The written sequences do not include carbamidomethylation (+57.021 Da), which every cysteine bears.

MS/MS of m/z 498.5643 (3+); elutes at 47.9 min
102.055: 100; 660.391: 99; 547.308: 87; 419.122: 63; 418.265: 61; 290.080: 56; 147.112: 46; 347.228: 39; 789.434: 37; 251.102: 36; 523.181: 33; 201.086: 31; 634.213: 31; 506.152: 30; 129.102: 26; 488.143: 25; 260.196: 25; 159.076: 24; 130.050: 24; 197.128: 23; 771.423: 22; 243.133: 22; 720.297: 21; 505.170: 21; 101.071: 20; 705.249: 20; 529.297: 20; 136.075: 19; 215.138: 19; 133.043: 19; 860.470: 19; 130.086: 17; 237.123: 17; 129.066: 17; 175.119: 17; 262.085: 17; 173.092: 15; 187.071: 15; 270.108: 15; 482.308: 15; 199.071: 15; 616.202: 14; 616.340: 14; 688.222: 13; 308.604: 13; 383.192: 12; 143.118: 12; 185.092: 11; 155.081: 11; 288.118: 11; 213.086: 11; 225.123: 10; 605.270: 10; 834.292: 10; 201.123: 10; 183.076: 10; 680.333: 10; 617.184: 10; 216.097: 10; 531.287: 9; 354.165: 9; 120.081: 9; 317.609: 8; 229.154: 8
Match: CEESQAELEASLK
Estimated probability: 99%
Modified residues: only the fixed ones | Order not shown by the fragments: C1-E2
Peak annotations:
147.112: y1 +K
260.196: y2 +L
347.228: y3 +S
418.265: y4 +A
547.308: y5 +E
660.391: y6 +L
789.434: y7 +E
860.470: y8 +A
290.080: b2 +CE
419.122: b3 +E
506.152: b4 +S
634.213: b5 +Q
705.249: b6 +A
834.292: b7 +E
129.102: y1-H2O
130.086: y1-NH3
201.123: y4-NH3++
529.297: y5-H2O
771.423: y7-H2O
488.143: b4-H2O
616.202: b5-H2O
617.184: b5-NH3
688.222: b6-NH3
133.043: a1
262.085: a2
159.076: int(AS)
173.092: int(AE-CO)
183.076: int(AE-H2O)
201.086: int(AE)
215.138: int(EL-CO)
216.097: int(SQ)
225.123: int(EL-H2O)
243.133: int(EL)
270.108: int(EAS-H2O)
288.118: int(EAS)
101.071: imm Q
102.055: imm E

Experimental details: The sample was taken from Homo sapiens. The sample: method: strong cation exchange fractionation; extract: strong cation exchange peptide fraction; fraction: SCX fraction 2. Protease for the digest: trypsin. Fragmentation by HCD.